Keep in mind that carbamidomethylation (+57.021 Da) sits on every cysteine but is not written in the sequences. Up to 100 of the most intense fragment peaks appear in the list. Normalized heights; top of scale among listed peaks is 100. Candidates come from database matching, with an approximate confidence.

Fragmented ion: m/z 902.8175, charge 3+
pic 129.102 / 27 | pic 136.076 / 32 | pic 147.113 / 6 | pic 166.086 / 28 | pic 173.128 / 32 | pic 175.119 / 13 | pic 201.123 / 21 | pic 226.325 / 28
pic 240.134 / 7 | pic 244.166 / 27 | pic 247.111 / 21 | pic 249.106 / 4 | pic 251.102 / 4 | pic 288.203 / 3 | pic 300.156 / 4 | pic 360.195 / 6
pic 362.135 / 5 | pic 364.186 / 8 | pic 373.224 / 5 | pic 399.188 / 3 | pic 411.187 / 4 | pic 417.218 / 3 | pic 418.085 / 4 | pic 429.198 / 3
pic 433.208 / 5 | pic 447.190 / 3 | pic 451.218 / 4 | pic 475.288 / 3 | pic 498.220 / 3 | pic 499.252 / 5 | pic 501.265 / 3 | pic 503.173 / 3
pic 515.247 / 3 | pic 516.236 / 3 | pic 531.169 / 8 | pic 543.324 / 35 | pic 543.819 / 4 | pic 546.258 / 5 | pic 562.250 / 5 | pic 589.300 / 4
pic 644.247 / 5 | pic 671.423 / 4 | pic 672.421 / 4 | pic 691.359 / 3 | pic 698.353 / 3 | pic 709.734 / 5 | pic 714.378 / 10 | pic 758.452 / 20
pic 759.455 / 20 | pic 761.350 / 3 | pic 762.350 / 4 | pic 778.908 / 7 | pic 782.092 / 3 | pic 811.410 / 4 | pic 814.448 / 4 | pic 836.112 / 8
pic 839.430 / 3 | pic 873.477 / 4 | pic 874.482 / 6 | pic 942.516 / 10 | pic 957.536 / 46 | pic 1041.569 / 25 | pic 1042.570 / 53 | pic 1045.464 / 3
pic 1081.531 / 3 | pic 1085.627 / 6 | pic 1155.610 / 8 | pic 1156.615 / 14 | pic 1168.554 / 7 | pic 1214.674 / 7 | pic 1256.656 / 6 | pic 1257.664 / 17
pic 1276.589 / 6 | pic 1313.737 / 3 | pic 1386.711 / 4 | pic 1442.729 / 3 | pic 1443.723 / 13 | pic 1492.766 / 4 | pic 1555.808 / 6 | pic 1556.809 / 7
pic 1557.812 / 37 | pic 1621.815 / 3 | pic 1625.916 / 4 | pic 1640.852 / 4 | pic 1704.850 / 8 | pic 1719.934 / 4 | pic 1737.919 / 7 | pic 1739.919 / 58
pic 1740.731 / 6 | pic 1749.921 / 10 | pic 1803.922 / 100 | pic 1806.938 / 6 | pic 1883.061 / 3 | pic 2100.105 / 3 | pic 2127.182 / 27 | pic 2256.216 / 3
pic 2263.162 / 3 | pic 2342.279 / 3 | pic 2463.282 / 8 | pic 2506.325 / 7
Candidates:
1. SLYSEPFKESPKVEKPSVQSSKPK - 0.99
Modifications: none
Calculated mass: 2705.4276 Da
Intensity explained: 34%
Cleavages seen: 13 of 23
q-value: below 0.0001
Neutral mass: 2705.431 Da
Order not fixed by the main ion series: S1-L2, P6-F7, K8-E9, P11-K12, P16-K22
Assignments: {"129.102": "y1-H2O", "136.076": "Imm-Y", "147.113": "y1", "173.128": "a2", "201.123": "b2", "244.166": "y2", "364.186": "b3", "373.224": "int PFK", "433.208": "b4-H2O", "451.218": "b4", "499.252": "int PSVQS", "543.324": "y10++", "562.250": "b5-H2O", "589.300": "int PFKES", "811.410": "b14++", "836.112": "y22+++", "957.536": "y9", "1081.531": "b9", "1085.627": "y10", "1168.554": "b10", "1214.674": "y11", "1313.737": "y12", "1492.766": "b13", "1621.815": "b14", "1625.916": "y15", "1749.921": "b15", "1883.061": "y17", "2127.182": "y19", "2256.216": "y20", "2463.282": "b22", "2506.325": "y22"}
Probable co-eluting peptide: VM(ox)LGETNPADSKPGTIR (2+), giving y1 175.119, b2 247.111, y2 288.203, b3 360.195, b4 417.218, b5 546.258, y6 671.423, y7 758.452, b7 761.350, y8 873.477, y10 1041.569, y11 1155.610, y12 1256.656, y14 1442.729, y15 1555.808

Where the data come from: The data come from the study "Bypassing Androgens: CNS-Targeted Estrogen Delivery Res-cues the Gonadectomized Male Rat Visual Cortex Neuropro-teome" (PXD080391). This sample is of Rattus norvegicus origin. Experimental condition: strain: Brown Norway; material: visual cortex; treatment: orchiectomy. Proteins were proteolysed with trypsin. What were the spectra measured on? Orbitrap Exploris 480.